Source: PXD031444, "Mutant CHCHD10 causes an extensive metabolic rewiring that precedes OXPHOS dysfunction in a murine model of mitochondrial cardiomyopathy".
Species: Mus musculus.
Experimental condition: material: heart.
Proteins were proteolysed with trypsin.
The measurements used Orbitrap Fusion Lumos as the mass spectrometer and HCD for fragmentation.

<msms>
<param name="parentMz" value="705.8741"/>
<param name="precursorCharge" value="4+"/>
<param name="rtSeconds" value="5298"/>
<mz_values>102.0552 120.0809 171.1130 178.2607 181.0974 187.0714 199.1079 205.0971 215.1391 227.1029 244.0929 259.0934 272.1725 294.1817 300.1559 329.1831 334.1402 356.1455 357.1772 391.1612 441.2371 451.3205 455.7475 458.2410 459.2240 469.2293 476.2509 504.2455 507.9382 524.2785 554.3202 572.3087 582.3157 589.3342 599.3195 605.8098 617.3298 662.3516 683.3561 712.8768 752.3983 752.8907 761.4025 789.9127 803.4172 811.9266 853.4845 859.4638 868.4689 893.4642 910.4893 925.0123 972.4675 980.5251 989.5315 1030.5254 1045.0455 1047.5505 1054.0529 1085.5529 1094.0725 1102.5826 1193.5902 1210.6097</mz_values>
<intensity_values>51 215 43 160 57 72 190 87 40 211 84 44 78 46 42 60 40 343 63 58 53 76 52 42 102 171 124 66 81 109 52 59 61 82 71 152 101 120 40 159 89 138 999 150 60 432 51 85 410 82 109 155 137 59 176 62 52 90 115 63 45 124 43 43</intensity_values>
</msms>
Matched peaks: y2+ (272.1725), y7+ (910.4893), y7++ (455.7475), y8+ (1047.5505), y8++ (524.2785), y9+ (1210.6097), y9++ (605.8098), y10++ (662.3516), y11++ (712.8768), y12++ (761.4025), y12+++ (507.9382), y13++ (811.9266), y14++ (868.4689), y15++ (925.0123), y16++ (989.5315), y17++ (1054.0529), y18++ (1102.5826), b2+ (205.0971), b3+ (334.1402), b4+ (391.1612), b5+ (504.2455), b6+ (617.3298), b9+ (972.4675), b10+ (1085.5529), y7-NH3+ (893.4642), y8-NH3+ (1030.5254), y9-NH3+ (1193.5902), y12-H2O++ (752.3983), y12-NH3++ (752.8907), y13-NH3++ (803.4172), y14-H2O++ (859.4638), y16-H2O++ (980.5251), y17-H2O++ (1045.0455), y18-NH3++ (1094.0725), b6-H2O+ (599.3195), a5+ (476.2509), a6+ (589.3342), int. GL (171.1130), int. TP-H2O (181.0974), int. GE (187.0714), int. TP (199.1079), int. LT (215.1391), int. PE (227.1029), int. GEG (244.0929), int. EE (259.0934), int. EGL (300.1559), int. PEE (356.1455), int. GEGL (357.1772), int. LPEE (469.2293), int. PEEIL (582.3157), imm E (102.0552), imm F (120.0809)
Ranked matches:
#1 FGEGLLPEEILTPTLYHGYYVRPR (confidence 0.99)
Modifications: none
Monoisotopic mass: 2819.4647 Da
Error: +0.9 ppm
Cleavages seen: 17 of 23
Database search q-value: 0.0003
Taxon: Mus musculus
Order taken from the database: F1-G2, G18-R22, P23-R24